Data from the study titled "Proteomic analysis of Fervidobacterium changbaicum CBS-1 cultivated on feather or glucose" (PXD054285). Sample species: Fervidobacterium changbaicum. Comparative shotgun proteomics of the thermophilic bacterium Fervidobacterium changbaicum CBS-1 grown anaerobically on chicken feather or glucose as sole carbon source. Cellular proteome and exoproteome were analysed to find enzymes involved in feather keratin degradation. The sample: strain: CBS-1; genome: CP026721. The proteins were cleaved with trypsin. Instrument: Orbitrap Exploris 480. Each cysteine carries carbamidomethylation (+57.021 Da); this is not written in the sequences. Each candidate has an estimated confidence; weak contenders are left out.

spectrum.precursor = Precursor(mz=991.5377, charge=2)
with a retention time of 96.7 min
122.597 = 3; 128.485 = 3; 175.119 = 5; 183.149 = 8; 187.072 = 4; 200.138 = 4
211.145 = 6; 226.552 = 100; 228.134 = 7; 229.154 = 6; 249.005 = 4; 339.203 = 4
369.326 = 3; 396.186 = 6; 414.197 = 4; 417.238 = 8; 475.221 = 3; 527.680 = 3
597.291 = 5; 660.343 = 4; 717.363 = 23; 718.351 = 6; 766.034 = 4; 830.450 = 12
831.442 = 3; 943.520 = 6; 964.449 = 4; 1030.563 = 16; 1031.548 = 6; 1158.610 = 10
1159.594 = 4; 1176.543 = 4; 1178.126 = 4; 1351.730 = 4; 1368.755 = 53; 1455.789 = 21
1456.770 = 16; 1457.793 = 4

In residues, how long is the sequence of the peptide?
Residue count: 19.

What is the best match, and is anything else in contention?
- EGLNLSPLQSLIGNSQGVR [0.99]

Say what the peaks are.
{"y1": 175.119, "int(PL-CO)": 183.149, "b2": 187.072, "int(LN-CO)": 200.138, "int(PL)": 211.145, "int(LN)": 228.134, "int(PLQ)": 339.203, "b4-H2O": 396.186, "b4": 414.197, "b6-NH3": 597.291, "y6": 660.343, "y7": 717.363, "y8": 830.450, "y9": 943.520, "y10": 1030.563, "y11": 1158.610, "y13-NH3": 1351.730, "y13": 1368.755, "y14": 1455.789}

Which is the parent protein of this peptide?
Zinc dependent phospholipase C (CBS1_01150, A0ABX5QPY7), residues 115 to 133.

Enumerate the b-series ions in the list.
b2 and b4.